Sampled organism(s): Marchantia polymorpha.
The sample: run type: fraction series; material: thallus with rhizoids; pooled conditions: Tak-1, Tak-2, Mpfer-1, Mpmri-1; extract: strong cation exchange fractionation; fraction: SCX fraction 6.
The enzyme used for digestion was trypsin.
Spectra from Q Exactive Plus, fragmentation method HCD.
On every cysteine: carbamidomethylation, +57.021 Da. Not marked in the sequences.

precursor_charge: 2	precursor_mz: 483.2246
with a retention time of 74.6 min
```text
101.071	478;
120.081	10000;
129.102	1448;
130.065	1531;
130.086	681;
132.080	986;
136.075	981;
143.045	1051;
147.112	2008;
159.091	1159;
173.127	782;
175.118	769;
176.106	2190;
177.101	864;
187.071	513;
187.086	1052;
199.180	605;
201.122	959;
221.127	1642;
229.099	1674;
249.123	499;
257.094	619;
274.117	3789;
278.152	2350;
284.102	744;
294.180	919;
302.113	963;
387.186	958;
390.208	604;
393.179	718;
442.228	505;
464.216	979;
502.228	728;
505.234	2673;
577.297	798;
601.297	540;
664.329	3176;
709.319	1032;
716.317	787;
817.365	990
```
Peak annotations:
y1-H2O	129.102
y1-NH3	130.086
y1	147.112
Imm-W	159.091
a2	274.117
y2	278.152
b2-H2O	284.102
b2	302.113
internal SIAD	387.186
y3	393.179
y4	464.216
b4	502.228
y5	577.297
y6	664.329
Best hit: DWSIADMK
Match confidence: firm
Could also be: none
Modifications: none
Chemical formula: C42H64N10O14S
Calculated monoisotopic mass: 964.4324 Da
Share of listed intensity explained: 37%
Measured neutral mass: 964.435 Da
Order not shown by the fragments: D1-W2